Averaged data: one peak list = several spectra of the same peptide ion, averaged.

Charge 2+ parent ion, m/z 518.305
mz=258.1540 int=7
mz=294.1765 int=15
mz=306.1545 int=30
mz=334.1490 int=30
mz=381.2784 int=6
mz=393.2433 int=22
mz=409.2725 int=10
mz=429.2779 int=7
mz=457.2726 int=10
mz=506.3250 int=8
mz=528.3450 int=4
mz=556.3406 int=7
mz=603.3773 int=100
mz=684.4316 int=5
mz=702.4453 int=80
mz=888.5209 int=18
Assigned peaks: y2 294.1765 | a2 306.1545 | b2 334.1490 | y3 393.2433 | int VPIV 409.2725 | int PIVF 457.2726 | y4 506.3250 | y5 603.3773 | y6 702.4453 | y7 888.5209
Possible peptides:
1. FWVPIVFK (0.99)
Share of listed intensity explained: 90%
Backbone bonds with an ion: 6 of 7
Residues the ladder does not order: F7-K8

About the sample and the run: The sample is from Zea mays. Fragmented using CID.